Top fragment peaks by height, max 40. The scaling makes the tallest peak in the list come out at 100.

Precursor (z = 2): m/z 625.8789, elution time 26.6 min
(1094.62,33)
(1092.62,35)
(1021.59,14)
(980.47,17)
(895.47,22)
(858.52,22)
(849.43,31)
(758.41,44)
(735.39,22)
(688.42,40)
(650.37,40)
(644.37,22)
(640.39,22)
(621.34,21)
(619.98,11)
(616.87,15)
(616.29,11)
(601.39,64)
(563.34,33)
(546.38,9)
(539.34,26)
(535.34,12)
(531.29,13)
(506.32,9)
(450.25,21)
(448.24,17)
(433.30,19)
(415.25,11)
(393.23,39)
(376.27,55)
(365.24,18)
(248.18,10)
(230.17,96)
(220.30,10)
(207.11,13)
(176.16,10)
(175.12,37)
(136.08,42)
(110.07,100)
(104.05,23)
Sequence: [TMT6plex]-YGLSPAGK[TMT6plex] [near certain, 99%]
Modifications: a TMT 6/10/11-plex tag on the N-terminus and a TMT 6/10/11-plex tag on K8
Precursor mass error: -0.3 ppm
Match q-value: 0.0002
Species: Oceanidesulfovibrio marinus
Precursor neutral mass: 1249.743 Da
Residues the ladder does not order: P5-A6
Interpreted peaks: Imm-Y 136.08, cleaved tag 230.17, a1+ 365.24, y1+ 376.27, b1+ 393.23, y2+ 433.30, b2+ 450.25, a3+ 535.34, b3+ 563.34, y4+ 601.39, prec-H2O++ 616.87, b4+ 650.37, y5+ 688.42, y7+ 858.52

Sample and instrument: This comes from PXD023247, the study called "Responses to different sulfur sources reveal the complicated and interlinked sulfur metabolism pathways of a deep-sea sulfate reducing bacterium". Organism of origin: Oceanidesulfovibrio marinus. Sample conditions: run type: fraction series; strain: CS1; material: cells. Proteins were subjected to digestion with trypsin. Tandem mass spectra were obtained on Q Exactive Plus by means of HCD fragmentation.